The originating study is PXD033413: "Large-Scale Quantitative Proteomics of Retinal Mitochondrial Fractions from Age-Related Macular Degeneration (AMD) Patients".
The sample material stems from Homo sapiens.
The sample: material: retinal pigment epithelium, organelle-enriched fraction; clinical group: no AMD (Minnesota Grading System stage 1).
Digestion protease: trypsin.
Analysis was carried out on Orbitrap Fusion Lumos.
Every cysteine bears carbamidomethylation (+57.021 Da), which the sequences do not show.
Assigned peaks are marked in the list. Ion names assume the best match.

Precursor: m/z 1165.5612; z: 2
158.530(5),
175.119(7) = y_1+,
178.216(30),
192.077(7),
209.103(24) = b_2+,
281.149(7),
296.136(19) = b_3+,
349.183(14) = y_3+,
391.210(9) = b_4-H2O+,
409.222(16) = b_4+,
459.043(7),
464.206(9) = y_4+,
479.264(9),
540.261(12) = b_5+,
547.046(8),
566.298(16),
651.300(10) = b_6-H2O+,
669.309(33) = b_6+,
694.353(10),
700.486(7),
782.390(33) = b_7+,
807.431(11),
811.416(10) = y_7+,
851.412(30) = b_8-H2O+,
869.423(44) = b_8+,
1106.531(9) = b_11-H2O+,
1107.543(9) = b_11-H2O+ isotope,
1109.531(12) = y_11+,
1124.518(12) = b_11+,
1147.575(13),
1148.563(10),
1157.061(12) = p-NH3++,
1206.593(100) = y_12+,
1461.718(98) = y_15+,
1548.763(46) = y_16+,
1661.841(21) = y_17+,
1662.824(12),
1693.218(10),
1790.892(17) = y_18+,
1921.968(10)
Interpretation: AHSLMELSPSAPPGGSPHLDSSR
Confidence: high
Calculated mass: 2329.1121 Da
Mass error: -1.8 ppm
Explained intensity: 78%
Bonds covered: 13 of 22
From protein: Stromal interaction molecule 1 (STIM1, Q13586)
Position in protein: 593-615
Protein's organism: Homo sapiens
Neutral mass: 2329.108 Da